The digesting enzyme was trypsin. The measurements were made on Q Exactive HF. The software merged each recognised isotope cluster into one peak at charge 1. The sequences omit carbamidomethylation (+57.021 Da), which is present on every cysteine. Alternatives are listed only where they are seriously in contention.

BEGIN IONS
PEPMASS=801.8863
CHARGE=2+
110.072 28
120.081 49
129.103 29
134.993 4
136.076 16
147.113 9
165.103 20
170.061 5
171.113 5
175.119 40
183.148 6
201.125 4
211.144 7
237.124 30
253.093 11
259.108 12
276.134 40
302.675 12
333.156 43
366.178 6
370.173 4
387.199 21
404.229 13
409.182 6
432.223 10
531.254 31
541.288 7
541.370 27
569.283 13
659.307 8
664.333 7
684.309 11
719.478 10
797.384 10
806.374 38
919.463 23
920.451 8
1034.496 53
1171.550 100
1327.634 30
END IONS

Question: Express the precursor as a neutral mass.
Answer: A neutral mass of 1601.758 Da follows from (m/z − 1.00728) × 2.

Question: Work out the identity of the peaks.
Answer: y1 = 175.119; y3 = 387.199; y5 = 531.254; y6 = 659.307; y7 = 806.374; y8 = 919.463; y9 = 1034.496; y10 = 1171.550; y12 = 1327.634; b2 = 276.134; b3 = 333.156; b4 = 432.223; b5 = 569.283; b6 = 684.309; b7 = 797.384; y3-NH3 = 370.173; b2-NH3 = 259.108; a4 = 404.229; a5 = 541.288; int HD = 253.093; int HDI = 366.178; int GVHD = 409.182; imm H = 110.072; imm F = 120.081

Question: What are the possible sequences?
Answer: FQGVHDIFQGSPDR (0.99)

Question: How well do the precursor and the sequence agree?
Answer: Theoretical m/z = 801.8866, thus error = -0.4 ppm.

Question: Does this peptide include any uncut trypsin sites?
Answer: Missed sites: 0.

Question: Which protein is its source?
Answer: CobW C-terminal domain-containing protein (LOC100836558, I1IDJ6), residues 392 to 405.